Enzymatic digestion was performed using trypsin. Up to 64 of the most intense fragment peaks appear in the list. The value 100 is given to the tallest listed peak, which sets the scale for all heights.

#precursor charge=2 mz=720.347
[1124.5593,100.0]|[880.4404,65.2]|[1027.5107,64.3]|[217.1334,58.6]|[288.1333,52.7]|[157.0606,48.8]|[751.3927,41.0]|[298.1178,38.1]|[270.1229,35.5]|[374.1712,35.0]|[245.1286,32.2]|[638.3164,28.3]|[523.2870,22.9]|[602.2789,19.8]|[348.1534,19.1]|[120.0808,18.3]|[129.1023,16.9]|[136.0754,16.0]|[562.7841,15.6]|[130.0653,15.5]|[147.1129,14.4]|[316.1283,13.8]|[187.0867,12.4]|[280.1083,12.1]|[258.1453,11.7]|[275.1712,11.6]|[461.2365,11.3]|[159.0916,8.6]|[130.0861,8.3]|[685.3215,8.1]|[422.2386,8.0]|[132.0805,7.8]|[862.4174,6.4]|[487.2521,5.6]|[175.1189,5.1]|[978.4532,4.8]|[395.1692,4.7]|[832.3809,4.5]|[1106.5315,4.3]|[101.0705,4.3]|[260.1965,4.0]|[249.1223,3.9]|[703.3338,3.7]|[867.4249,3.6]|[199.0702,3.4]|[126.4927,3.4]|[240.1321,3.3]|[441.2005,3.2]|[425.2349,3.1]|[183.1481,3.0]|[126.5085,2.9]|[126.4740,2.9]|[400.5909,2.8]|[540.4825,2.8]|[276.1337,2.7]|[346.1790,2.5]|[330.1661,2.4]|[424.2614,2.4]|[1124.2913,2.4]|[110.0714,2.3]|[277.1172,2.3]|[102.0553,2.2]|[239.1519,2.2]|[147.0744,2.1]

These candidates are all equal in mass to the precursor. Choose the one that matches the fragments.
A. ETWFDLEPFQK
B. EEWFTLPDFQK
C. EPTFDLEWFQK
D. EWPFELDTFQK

Candidate D. Matched b and y ion counts: 3 for A, 3 for B, 5 for C and 11 for D.

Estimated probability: 99%
Interpreted peaks: y9 = 1124.5593, y7 = 880.4404, y8 = 1027.5107, PF-28 internal = 217.1334, a2 = 288.1333, y6 = 751.3927, b2-18 = 298.1178, PFE internal = 374.1712, PF internal = 245.1286, y5 = 638.3164, y4 = 523.2870, PFELD internal = 602.2789, imm. F = 120.0808, y1-18 = 129.1023, y9^2+ = 562.7841, y1 = 147.1129, b2 = 316.1283, y2-17 = 258.1453, y2 = 275.1712, imm. W = 159.0916, y1-17 = 130.0861, y3 = 422.2386, PFEL internal = 487.2521, b3-18 = 395.1692, imm. Q = 101.0705, TF internal = 249.1223, PFELDT internal = 703.3338, FQ internal = 276.1337, LDT internal = 330.1661, FE internal = 277.1172, a1 = 102.0553